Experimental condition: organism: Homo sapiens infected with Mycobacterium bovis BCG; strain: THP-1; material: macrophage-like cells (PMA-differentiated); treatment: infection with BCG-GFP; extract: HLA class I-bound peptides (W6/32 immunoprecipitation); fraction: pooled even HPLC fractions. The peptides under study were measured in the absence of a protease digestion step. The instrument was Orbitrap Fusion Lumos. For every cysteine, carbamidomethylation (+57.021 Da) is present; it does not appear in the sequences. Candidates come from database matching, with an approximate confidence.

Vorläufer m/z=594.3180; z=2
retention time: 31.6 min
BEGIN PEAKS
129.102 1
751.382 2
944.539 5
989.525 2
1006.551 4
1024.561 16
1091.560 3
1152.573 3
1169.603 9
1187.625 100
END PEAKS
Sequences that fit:
1. QDRTLHVRY	fairly confident
Modifications: none
Calculated mass: 1186.6207 Da
Intensity explained: 78%
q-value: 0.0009
Source protein: GPI alpha-1,4-mannosyltransferase I, catalytic subunit (PIGM, Q9H3S5)
Neutral mass: 1186.621 Da
Residues the ladder does not order: Q1-D2, R3-H6, V7-R8
Fragment annotation:
944.539  y7
751.382  b6
1006.551  b8
989.525  b8-17
1187.625  precursor